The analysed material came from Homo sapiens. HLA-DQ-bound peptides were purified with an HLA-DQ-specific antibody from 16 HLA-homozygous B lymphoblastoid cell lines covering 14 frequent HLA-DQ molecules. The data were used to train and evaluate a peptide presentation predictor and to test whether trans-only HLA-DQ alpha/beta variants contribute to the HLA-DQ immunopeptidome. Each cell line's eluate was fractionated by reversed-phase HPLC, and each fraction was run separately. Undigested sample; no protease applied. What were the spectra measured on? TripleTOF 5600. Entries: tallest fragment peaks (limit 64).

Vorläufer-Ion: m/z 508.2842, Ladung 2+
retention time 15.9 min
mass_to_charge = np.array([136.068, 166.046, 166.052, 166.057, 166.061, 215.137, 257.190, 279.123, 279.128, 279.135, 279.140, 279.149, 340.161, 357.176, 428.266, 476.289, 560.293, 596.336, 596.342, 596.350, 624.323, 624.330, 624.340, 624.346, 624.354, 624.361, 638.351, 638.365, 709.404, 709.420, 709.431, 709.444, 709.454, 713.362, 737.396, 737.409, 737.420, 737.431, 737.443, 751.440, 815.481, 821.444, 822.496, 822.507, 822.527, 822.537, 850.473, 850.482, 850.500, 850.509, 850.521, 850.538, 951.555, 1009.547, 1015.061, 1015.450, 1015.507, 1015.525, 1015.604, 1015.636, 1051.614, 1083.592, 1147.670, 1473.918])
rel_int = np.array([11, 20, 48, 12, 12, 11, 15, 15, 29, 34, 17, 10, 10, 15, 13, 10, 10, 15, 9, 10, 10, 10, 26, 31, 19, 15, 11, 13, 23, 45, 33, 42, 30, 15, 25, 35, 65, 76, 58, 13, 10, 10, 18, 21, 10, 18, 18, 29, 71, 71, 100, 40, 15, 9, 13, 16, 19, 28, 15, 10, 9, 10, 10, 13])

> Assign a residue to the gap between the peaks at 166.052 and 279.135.
gap=113.083; residue=leucine or isoleucine (L/I); residue mass=113.084

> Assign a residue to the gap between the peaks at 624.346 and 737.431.
The spacing of 113.085 matches leucine or isoleucine (L/I), whose residue mass is 113.084.

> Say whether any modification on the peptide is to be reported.
Yes. Modification list: oxidation on M9.

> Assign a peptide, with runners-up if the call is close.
{"AERVPAILM[+15.9949]": "very high"}

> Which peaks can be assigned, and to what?
y1 at 166.052, y2 at 279.135, y7 at 815.481, b6 at 624.346, b7 at 737.431, b8 at 850.509, y2-64 at 215.137, b3-17 at 340.161, a6 at 596.350, a7 at 709.431

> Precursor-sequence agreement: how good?
Referenced to the computed m/z of 508.2839, the error is +0.6 ppm.

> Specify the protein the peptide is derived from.
Condensin complex subunit 1 (NCAPD2, Q15021), residues 308 to 316.

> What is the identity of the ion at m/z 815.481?
The peak at m/z 815.481 is y7: the last 7 residues (RVPAILM), charge 1+.